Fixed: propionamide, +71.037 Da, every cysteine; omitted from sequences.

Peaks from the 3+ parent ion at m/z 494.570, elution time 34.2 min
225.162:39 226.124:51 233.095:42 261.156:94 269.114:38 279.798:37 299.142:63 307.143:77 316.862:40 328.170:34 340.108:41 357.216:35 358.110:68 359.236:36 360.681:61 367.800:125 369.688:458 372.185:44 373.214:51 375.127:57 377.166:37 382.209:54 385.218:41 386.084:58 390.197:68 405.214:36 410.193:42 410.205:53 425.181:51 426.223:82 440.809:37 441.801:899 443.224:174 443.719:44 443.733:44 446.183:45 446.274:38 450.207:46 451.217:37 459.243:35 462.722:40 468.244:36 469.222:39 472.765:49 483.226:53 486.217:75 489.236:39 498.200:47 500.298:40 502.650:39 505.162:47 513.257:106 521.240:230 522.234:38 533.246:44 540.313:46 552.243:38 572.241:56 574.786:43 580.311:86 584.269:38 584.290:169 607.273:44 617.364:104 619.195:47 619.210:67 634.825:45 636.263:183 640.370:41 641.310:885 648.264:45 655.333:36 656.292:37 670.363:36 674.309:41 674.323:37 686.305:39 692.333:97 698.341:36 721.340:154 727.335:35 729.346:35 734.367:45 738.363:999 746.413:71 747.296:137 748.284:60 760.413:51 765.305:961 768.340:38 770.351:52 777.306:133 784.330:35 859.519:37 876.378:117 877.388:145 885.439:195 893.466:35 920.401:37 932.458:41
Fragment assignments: 426.223 y3 +HNR | 513.257 y4 +S | 584.290 y5 +A | 641.310 y6 +G | 738.363 y7 +P | 369.688 y7^2+ | 885.439 y8 +F | 443.224 y8^2+ | 498.200 b5 | 721.340 y7-NH3 | 360.681 y7-H2O^2+ | 483.226 int(GYYV)
Matches:
- GGGYYVFPGASHNR - high, 99%
Modifications: none
Formula: C67H92N20O19
Share of listed intensity explained: 34%
Bond coverage: 7 of 13
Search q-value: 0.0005
Protein match: Deoxynucleoside triphosphate triphosphohydrolase SAMHD1 (SAMHD1, Q9Y3Z3)
Protein positions: 151-164
Organism: Homo sapiens

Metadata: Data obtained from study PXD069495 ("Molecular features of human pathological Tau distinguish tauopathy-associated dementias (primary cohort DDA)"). The sample was prepared from Homo sapiens. Experimental condition: material: cerebral cortex; clinical group: chronic traumatic encephalopathy; extract: sarkosyl-insoluble fraction. Enzyme used for proteolysis: trypsin. Tandem mass spectra were obtained on timsTOF Pro.